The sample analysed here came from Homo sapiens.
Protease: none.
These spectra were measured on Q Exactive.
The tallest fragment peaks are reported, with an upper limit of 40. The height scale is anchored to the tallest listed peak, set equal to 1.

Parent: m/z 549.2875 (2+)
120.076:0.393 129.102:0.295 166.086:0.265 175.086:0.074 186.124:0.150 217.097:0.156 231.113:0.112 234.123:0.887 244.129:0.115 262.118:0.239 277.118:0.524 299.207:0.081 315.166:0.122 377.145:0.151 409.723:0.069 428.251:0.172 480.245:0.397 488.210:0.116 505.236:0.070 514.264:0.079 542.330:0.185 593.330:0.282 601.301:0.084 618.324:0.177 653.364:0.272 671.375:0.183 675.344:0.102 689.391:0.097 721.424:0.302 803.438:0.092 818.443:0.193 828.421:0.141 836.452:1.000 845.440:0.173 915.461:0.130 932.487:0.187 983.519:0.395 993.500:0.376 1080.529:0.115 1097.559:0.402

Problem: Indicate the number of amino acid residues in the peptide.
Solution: Number of residues: 9.

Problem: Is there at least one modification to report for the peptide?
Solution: No.

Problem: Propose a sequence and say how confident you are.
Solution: NFDKIGKEF
Probability: 99%

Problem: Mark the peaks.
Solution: 166.086 -> y1, 186.124 -> int GK, 234.123 -> a2, 244.129 -> int DK, 262.118 -> b2, 277.118 -> y2-18, 299.207 -> int KIG, 315.166 -> int GKE, 377.145 -> b3, 409.723 -> y7-18(2+), 428.251 -> int IGKE, 480.245 -> y4, 488.210 -> b4-17, 505.236 -> b4, 593.330 -> y5, 601.301 -> b5-17, 618.324 -> b5, 675.344 -> b6, 721.424 -> y6, 803.438 -> b7, 818.443 -> y7-18, 836.452 -> y7, 915.461 -> b8-17, 932.487 -> b8, 983.519 -> y8, 1097.559 -> parent

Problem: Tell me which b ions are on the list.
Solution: b2, b3, b4, b5, b6, b7 and b8.

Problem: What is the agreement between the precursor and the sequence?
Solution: m/z calculated: 549.2849. Resulting error: +4.7 ppm.

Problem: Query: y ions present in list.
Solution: y1, y4, y5, y6, y7 and y8.

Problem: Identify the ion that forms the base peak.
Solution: The peak at m/z 836.452 belongs to y7, i.e. the last 7 residues (DKIGKEF), charge 1+.